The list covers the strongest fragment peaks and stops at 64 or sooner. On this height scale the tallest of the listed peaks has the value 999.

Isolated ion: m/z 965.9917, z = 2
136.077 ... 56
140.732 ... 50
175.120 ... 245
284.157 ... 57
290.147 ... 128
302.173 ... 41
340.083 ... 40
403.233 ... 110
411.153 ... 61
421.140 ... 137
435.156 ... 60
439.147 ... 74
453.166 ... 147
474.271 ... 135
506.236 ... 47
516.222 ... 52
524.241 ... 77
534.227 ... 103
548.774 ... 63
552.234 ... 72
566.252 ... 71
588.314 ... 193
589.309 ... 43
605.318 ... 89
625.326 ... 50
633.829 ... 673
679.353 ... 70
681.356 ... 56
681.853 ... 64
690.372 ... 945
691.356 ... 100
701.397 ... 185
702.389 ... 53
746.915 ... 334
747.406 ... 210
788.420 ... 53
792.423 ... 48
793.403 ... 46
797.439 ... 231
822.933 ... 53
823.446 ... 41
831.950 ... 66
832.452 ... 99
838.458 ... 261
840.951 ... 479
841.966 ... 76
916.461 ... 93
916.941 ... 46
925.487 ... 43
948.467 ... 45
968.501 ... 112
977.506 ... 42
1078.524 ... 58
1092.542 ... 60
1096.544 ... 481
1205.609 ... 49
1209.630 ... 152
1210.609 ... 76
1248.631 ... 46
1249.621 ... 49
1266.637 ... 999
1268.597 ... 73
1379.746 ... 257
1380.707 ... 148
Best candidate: VC[+47.9847]STLLGLEEHLNALDR 0.90
Calculated monoisotopic mass: 1929.9466 Da
Mass error: +11.5 ppm
Explained intensity: 78%
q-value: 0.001
Protein's organism: Homo sapiens
Neutral mass: 1929.969 Da
Order not fixed by the main ion series: none
Fragment assignments: y11 at 1266.637, y12^2 at 690.372, y11^2 at 633.829, y9 at 1096.544, y15^2 at 840.951, y13^2 at 746.915, y7 at 838.458, y12 at 1379.746, y1 at 175.120, y14^2 at 797.439, y5 at 588.314, y6 at 701.397, y10 at 1209.630, internal C[+47.9847]STL at 453.166, b4-H2O at 421.140, y4 at 474.271, y2 at 290.147, y3 at 403.233, b5-H2O at 534.227, y15-NH3^2 at 832.452, y16^2 at 916.461, y10^2 at 605.318, a5 at 524.241, b4 at 439.147, b5 at 552.234, y15-H2O^2 at 831.950, y12-NH3^2 at 681.853, y9^2 at 548.774, a4 at 411.153, y9-H2O at 1078.524, y11-NH3 at 1249.621, y11-H2O at 1248.631, internal STL at 302.173, internal C[+47.9847]ST at 340.083

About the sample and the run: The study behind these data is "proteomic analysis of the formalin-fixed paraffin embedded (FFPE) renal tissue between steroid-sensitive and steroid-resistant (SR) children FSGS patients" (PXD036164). Organism(s): Homo sapiens. Conditions of this sample: material: kidney biopsy, formalin-fixed paraffin-embedded; clinical group: focal segmental glomerulosclerosis (children). Digested with trypsin. The instrument in this experiment was Q Exactive HF; ions were fragmented by HCD.